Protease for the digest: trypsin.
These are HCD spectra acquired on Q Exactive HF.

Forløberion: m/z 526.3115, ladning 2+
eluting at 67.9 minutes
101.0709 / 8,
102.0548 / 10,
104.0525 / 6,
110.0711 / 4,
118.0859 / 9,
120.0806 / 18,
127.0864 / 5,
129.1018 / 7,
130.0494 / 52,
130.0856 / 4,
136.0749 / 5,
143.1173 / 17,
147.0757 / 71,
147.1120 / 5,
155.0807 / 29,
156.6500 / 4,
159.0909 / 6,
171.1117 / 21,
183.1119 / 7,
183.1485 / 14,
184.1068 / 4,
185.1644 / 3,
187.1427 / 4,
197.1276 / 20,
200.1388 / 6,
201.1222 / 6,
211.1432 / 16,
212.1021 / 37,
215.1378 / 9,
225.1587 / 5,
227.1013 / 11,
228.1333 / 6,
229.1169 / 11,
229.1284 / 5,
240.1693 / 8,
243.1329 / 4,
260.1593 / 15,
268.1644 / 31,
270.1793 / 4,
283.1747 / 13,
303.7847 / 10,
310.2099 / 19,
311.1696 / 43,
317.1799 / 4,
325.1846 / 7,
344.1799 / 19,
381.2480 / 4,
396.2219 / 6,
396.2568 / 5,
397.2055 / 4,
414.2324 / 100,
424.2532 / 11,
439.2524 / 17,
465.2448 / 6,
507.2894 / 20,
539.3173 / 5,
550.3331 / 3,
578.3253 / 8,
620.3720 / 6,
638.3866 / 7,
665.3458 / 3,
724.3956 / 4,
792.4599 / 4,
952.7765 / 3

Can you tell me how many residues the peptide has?
Length: 10 residues.

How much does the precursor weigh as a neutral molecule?
The m/z less the proton mass (1.00728), all multiplied by 2, is 1050.608 Da.

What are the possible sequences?
1. ITLPNVPGLQ: 0.99

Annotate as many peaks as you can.
mz,ion
101.0709,Q immonium
130.0494,y1-NH3
147.0757,y1
187.1427,a2
197.1276,b2-H2O
215.1378,b2
243.1329,y2-NH3
260.1593,y2
268.1644,internal-PGL
310.2099,b3-H2O
311.1696,internal-PNV
317.1799,y3
325.1846,internal-LPN
396.2219,y4-H2O
397.2055,y4-NH3
414.2324,y4
424.2532,internal-LPNV
465.2448,internal-PNVPG
539.3173,b5
578.3253,internal-PNVPGL
620.3720,b6-H2O
638.3866,b6
724.3956,y7
792.4599,b8

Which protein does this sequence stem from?
Fimbrin (LOC116306387, A0A6P8J2J9, Actinia tenebrosa), residues 274 to 283.

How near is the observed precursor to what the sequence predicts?
Calculation gives m/z 526.3109, hence an error of +1.0 ppm.